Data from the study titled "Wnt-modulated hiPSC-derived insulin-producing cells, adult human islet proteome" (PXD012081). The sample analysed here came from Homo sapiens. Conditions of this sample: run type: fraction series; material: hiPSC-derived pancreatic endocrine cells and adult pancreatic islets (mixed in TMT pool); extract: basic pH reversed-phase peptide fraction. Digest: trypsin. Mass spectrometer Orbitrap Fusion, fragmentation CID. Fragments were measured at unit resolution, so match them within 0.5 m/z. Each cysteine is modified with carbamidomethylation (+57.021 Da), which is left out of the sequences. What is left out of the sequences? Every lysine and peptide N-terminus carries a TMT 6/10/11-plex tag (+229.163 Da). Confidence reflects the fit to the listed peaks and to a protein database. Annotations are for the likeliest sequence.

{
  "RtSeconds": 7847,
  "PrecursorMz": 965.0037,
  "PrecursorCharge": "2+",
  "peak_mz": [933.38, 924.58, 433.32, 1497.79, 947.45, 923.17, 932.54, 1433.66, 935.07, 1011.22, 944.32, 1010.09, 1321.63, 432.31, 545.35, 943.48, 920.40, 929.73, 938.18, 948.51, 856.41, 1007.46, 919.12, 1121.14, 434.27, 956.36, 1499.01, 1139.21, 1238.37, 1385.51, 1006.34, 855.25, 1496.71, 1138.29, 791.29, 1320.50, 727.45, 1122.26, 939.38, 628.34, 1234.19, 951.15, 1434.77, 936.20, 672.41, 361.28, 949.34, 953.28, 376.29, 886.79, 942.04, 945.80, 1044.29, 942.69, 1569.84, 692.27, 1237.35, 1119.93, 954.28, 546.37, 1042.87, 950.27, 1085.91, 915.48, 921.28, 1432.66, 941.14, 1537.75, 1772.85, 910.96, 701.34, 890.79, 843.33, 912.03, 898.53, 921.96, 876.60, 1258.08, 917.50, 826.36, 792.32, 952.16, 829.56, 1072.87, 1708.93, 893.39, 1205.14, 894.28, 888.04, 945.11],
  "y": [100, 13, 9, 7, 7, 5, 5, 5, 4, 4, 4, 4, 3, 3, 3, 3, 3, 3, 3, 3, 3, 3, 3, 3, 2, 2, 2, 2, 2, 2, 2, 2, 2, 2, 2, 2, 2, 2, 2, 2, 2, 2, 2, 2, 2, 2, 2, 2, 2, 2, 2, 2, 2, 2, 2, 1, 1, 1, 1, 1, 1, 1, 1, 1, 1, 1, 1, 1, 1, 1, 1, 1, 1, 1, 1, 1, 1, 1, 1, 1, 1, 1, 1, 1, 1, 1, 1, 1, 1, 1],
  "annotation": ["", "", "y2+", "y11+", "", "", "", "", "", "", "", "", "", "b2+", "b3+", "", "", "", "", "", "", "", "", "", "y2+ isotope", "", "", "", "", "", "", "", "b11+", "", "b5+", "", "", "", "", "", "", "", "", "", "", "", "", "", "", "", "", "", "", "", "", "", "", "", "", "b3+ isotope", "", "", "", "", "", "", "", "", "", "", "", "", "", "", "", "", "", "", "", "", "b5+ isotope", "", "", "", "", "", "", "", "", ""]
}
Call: MAIM[+15.9949]VQSPMFDGK
Match probability: 90%
PTMs: oxidation on M4 | Elemental formula: C79[13C]8H143N17[15N]2O23S3 | Theoretical neutral mass: 1927.9975 Da | Intensity explained: 11% | Backbone bonds with an ion: 4 of 12 | From protein: Poly [ADP-ribose] polymerase 1 (PARP1, P09874) | Taxon: Homo sapiens | Residues whose order the peaks leave open: M1-A2, M4-V5, Q6-D11, G12-K13